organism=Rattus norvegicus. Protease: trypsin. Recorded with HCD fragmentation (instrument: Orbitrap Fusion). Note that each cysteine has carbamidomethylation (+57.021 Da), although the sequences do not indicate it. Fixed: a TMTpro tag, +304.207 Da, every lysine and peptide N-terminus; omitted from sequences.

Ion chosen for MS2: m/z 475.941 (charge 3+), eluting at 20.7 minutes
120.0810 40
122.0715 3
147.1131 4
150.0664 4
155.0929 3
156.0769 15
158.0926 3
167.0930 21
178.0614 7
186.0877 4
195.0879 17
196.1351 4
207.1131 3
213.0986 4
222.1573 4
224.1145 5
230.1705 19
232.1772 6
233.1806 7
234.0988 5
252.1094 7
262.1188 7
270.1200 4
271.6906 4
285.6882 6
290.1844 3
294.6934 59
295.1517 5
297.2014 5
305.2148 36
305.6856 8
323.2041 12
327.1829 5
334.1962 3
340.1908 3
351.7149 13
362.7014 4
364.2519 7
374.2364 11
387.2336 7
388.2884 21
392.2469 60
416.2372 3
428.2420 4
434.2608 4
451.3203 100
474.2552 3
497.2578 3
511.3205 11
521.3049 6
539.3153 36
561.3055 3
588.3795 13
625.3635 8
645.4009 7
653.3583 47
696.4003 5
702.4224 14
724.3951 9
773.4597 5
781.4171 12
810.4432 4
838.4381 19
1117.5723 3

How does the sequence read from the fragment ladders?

The precursor sits at m/z 475.941 with charge 3+, so the neutral mass is 1424.801 Da.

The y ladder begins at 19.018 (water plus a proton) and is read from the C-terminus:
y1 451.3203: +432.3025 = K(+304.21)
y2 588.3795: +137.0592 = H
y3 645.4009: +57.0214 = G
y4 702.4224: +57.0215 = G
y5 773.4597: +71.0373 = A
From: last y ion; to: whole peptide (MH+); difference: 652.35 = a stretch that the mass alone does not identify

b ladder (N-terminus first), start = proton (1.007):
b1 392.2469: +391.2396 = S with the terminal +304.21
b2 539.3153: +147.0684 = F
b3 653.3583: +114.0430 = N
b4 724.3951: +71.0368 = A
b5 781.4171: +57.0220 = G
b6 838.4381: +57.0210 = G
Gap between the last b ion and the whole peptide (MH+, less water): 569.36 = possibly H + K(+304.21) (order not shown)

Peptide matched to the spectrum: SFNAGGHK, computed mass 1424.802 Da.

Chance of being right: 0.99
Peak annotations: y1+ 451.32, y2+ 588.38, y2++ 294.69, y3+ 645.40, y3++ 323.20, y4+ 702.42, y4++ 351.71, y5+ 773.46, y5++ 387.23, b1+ 392.25, b2+ 539.32, b3+ 653.36, b4+ 724.40, b5+ 781.42, b6+ 838.44, b2-H2O+ 521.30, a1+ 364.25, a2+ 511.32, a3+ 625.36, a4+ 696.40, a6+ 810.44, int. NA-CO 158.09, int. GH-CO 167.09, int. NA 186.09, int. GH 195.09, int. GGH 252.11, int. FN 262.12, immonium F 120.08, whole tag 305.21